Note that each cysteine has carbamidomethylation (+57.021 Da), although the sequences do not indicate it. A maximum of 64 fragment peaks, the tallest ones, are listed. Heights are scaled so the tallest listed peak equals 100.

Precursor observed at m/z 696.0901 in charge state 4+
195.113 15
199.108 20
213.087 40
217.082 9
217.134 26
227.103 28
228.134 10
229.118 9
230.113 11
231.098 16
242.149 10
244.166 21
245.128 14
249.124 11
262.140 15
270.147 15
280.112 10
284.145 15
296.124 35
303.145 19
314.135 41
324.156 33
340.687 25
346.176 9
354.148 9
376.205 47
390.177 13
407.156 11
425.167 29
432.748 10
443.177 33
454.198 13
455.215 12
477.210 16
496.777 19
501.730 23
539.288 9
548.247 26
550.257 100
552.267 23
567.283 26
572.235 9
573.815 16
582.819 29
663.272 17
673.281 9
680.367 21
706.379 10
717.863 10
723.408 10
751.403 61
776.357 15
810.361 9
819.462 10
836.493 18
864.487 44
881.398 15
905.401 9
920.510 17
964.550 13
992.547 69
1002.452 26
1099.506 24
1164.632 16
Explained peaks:
303.15  y2 +FH
390.18  y3 +S
477.21  y4 +S
548.25  y5 +A
663.27  y6 +D
776.36  y7 +L
905.40  y8 +E
1002.45  y9 +P
501.73  y9++
1099.51  y10 +P
550.26  y10++
454.20  b3 +RHC
567.28  b4 +I
284.15  b4++
680.37  b5 +L
340.69  b5++
751.40  b6 +A
376.21  b6++
864.49  b7 +I
432.75  b7++
992.55  b8 +Q
496.78  b8++
717.86  b12++
539.29  a4
723.41  a6
836.49  a7
964.55  a8
195.11  internal-PP
199.11  internal-TP
213.09  internal-PD
217.08  internal-DT
227.10  internal-PE
229.12  internal-LD
231.10  internal-TE
242.15  internal-IQ
249.12  internal-FT
296.12  internal-PDT-H2O
314.14  internal-PDT
324.16  internal-PPE
346.18  internal-FTP
443.18  internal-PDTE
455.22  internal-PELD
552.27  internal-PPELD
Hits:
* RHCILAIQPDTEFTPPELDASSFH, probability 99%
Modifications: only the fixed ones; Elemental formula: C123H185N33O39S; Calculated monoisotopic mass: 2780.3228 Da; Precursor error: +3.0 ppm; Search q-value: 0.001; Precursor neutral mass: 2780.331 Da; Residues the ladder does not order: R1-C3, P9-E12, F13-T14, F23-H24

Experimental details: Digestion of the proteins employed trypsin. Which instrument and fragmentation? Q Exactive and HCD.